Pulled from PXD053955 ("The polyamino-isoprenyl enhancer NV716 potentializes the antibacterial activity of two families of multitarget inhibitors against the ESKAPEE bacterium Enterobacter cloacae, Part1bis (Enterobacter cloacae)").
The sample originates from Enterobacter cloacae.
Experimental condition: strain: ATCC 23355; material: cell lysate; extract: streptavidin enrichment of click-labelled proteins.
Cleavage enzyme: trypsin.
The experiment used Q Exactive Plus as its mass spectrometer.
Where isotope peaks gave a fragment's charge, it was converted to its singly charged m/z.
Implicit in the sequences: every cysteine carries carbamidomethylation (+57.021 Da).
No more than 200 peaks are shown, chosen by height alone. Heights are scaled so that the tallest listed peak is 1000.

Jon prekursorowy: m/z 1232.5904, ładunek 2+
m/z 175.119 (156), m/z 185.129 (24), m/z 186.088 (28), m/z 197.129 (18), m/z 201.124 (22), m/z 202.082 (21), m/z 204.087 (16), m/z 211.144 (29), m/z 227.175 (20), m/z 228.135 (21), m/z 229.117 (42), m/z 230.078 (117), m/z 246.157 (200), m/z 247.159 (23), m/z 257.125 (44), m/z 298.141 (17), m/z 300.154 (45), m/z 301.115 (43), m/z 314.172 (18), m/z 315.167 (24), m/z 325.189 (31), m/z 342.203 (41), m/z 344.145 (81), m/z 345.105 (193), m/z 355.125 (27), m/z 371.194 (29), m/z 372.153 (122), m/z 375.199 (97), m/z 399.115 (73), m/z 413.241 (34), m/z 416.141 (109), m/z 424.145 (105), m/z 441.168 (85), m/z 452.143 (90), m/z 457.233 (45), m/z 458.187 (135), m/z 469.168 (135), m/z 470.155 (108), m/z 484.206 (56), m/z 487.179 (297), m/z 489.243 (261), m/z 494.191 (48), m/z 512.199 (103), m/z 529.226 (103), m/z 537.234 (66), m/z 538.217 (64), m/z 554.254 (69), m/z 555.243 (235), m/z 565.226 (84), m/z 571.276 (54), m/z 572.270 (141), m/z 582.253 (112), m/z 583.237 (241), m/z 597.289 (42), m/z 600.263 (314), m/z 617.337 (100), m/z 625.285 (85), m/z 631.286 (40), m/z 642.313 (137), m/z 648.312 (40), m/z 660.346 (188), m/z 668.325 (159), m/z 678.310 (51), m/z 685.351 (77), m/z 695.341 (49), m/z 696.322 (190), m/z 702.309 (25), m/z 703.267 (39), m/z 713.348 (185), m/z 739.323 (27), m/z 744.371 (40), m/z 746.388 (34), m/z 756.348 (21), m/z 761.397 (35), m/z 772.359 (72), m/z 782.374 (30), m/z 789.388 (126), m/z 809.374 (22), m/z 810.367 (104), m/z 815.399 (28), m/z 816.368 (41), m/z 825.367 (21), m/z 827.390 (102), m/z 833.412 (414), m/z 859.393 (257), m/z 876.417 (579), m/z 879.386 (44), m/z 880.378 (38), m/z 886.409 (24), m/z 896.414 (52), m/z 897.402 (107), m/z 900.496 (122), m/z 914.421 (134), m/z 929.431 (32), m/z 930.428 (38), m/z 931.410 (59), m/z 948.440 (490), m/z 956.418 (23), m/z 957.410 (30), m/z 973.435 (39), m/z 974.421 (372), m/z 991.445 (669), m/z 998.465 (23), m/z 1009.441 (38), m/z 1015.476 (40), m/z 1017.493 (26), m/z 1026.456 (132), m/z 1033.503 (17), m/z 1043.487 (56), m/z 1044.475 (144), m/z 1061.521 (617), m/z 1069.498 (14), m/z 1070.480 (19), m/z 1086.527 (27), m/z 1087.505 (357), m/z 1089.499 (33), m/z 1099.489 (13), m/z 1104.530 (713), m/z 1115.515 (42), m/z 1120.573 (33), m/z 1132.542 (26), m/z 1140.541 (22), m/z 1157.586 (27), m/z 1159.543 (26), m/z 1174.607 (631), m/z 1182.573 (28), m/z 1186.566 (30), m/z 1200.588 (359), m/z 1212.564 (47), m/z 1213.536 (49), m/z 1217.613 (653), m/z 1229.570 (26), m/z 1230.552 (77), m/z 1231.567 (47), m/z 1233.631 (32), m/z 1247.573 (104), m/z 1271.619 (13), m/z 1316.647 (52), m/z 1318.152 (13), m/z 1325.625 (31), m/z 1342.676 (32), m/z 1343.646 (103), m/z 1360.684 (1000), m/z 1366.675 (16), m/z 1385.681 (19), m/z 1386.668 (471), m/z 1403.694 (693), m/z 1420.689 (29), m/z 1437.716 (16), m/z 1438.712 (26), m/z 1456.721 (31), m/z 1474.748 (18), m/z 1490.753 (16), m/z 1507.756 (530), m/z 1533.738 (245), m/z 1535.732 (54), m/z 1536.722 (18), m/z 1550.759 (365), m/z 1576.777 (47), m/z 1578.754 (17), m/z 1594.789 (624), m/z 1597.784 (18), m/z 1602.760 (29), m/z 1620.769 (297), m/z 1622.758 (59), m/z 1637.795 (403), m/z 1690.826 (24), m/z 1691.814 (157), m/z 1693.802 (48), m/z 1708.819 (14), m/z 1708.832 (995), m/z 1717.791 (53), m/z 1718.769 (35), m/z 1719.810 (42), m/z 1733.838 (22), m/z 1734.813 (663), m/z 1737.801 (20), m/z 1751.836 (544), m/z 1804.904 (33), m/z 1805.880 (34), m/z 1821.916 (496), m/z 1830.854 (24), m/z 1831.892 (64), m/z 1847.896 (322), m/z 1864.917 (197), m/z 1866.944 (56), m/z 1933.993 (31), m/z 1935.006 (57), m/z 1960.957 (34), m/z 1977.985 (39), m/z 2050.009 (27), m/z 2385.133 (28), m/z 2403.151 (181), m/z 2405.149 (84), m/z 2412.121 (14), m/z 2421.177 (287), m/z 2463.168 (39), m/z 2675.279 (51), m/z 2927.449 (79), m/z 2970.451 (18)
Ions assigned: 175.119 [y1], 186.088 [int(AN)], 201.124 [int(DL-CO)], 202.082 [int(NS)], 227.175 [int(LL)], 228.135 [int(LN)], 229.117 [int(DL)], 230.078 [int(ND)], 246.157 [y2], 247.159 [y2 13C], 257.125 [b3], 301.115 [int(AND)], 315.167 [int(LNS)], 342.203 [int(DLL)], 344.145 [int(DDL)], 345.105 [int(NDD)], 355.125 [b4-NH3], 372.153 [b4], 375.199 [y3], 416.141 [int(ANDD)], 457.233 [int(DDLL)], 458.187 [int(NDDL)], 469.168 [b5-H2O], 470.155 [b5-NH3], 487.179 [b5], 489.243 [y4], 572.270 [a6], 582.253 [b6-H2O], 583.237 [b6-NH3], 600.263 [b6], 660.346 [y5], 685.351 [a7], 695.341 [b7-H2O], 696.322 [b7-NH3], 713.348 [b7], 772.359 [y6-NH3], 789.388 [y6], 809.374 [b8-H2O], 810.367 [b8-NH3], 827.390 [b8], 859.393 [y7-NH3], 876.417 [y7], 896.414 [b9-H2O], 897.402 [b9-NH3], 914.421 [b9], 973.435 [y8-H2O], 974.421 [y8-NH3], 991.445 [y8], 1043.487 [b10-H2O], 1086.527 [y9-H2O], 1087.505 [y9-NH3], 1104.530 [y9], 1200.588 [y10-NH3], 1217.613 [y10], 1229.570 [b11-H2O], 1230.552 [b11-NH3], 1247.573 [b11], 1385.681 [y11-H2O], 1386.668 [y11-NH3], 1403.694 [y11], 1456.721 [b13-NH3], 1533.738 [y12-NH3], 1550.759 [y12], 1620.769 [y13-NH3], 1637.795 [y13], 1733.838 [y14-H2O], 1734.813 [y14-NH3], 1751.836 [y14], 1847.896 [y15-NH3], 1864.917 [y15]
Candidate: AANDDLLNSFWLLDSEK[Carbamyl]NEAR
Confidence: probable
Other candidates: none
PTMs: carbamylation on K17 | Molecular formula: C106H162N30O38 | Calculated mass: 2463.1666 Da | Precursor mass error: -0.2 ppm | Bonds covered: 18 of 20 | Protein match: Autonomous glycyl radical cofactor (grcA, A0A7H8UED2) | Organism: Enterobacter cloacae